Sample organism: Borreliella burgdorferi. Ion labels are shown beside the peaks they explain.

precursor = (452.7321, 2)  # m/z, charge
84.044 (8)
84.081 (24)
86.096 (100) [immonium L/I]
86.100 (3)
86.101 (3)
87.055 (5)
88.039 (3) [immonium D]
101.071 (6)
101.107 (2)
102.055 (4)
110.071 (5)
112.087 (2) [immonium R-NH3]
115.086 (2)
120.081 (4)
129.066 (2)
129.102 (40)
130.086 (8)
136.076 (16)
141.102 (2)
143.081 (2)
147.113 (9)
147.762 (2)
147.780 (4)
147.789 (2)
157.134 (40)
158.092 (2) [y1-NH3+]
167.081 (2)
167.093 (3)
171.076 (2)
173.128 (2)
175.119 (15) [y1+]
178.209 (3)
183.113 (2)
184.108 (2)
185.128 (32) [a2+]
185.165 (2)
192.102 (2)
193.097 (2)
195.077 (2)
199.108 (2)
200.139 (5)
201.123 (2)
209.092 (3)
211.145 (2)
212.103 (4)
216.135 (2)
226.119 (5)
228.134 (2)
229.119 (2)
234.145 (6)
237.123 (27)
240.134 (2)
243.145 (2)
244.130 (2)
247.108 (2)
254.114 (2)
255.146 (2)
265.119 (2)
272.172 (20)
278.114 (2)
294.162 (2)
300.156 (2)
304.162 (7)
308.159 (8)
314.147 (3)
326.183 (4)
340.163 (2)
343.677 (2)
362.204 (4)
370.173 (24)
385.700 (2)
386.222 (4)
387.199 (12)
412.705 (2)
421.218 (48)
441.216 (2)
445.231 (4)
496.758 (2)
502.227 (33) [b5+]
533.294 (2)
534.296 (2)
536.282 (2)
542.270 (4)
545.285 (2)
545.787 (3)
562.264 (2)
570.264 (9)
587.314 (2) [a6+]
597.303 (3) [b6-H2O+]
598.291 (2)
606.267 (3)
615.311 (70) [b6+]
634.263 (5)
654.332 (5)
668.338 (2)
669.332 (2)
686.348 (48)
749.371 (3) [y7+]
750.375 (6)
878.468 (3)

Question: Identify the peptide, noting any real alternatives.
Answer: (+42.01)-LGAAM(+15.99)LDR (95%)